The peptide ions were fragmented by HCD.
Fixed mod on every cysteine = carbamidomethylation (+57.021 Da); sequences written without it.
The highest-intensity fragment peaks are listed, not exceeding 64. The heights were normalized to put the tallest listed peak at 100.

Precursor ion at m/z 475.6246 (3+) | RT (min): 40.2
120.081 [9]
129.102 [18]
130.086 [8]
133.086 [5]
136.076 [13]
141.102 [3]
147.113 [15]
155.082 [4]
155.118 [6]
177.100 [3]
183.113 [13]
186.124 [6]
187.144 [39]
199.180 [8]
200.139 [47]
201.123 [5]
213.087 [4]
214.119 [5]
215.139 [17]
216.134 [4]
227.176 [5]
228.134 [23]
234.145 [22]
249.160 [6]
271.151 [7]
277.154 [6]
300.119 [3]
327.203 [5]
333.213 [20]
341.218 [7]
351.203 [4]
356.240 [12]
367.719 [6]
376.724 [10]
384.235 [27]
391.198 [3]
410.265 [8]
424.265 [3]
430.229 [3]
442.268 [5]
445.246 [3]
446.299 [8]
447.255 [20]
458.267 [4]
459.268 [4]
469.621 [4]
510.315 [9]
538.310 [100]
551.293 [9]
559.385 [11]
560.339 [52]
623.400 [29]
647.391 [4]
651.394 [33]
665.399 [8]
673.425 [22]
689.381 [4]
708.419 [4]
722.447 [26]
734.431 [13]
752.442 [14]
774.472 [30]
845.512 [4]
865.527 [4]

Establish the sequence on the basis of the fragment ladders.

From precursor m/z 475.6246 and charge 3+, the neutral mass comes to 1423.852 Da.

The y series is read from the C-terminus and starts from water plus a proton (19.018):
y1 147.113: +128.095 = K
y2 234.145: +87.032 = S
y3 333.213: +99.068 = V
y4 447.255: +114.042 = N
y5 560.339: +113.084 = L/I
y6 673.425: +113.086 = L/I
y7 774.472: +101.047 = T
From the last y ion to the intact peptide (MH+): 650.39 = an open gap

b series from the N-terminal end, starting value H+ (1.007):
b2 271.151: +270.144 = maybe N + R; order not shown
b3 384.235: +113.084 = L/I
b5 538.310: +154.075 = maybe G + P; order not shown
b6 651.394: +113.084 = L/I
b7 752.442: +101.048 = T
b8 865.527: +113.085 = L/I

Result: (270.144 Da)L(154.075 Da)LTLLNVSK, incomplete where a mass is shown. L = Leu or Ile.

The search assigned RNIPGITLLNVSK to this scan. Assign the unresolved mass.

RN weighs 270.144, for the gap of 270.144.
PG weighs 154.074, for the gap of 154.075.
Calculated mass 1423.851 Da; observed 1423.852 Da.

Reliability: confident
What each peak is: 147.113 y_1 | 234.145 y_2 | 333.213 y_3 | 447.255 y_4 | 560.339 y_5 | 673.425 y_6 | 774.472 y_7 | 271.151 b_2 | 384.235 b_3 | 538.310 b_5 | 651.394 b_6 | 752.442 b_7 | 376.724 b_7^2+ | 865.527 b_8 | 129.102 y_1-H2O | 130.086 y_1-NH3 | 216.134 y_2-H2O | 430.229 y_4-NH3 | 734.431 b_7-H2O | 367.719 b_7-H2O^2+ | 424.265 b_8-H2O^2+ | 356.240 a_3 | 510.315 a_5 | 623.400 a_6 | 469.621 precursor-H2O^3+ | 155.082 internal PG | 186.124 internal NV-CO | 187.144 internal IT-CO | 199.180 internal LL-CO | 200.139 internal NI-CO | 214.119 internal NV | 215.139 internal IT | 227.176 internal LL | 228.134 internal NI | 327.203 internal LNV | 341.218 internal LLN | 442.268 internal TLLN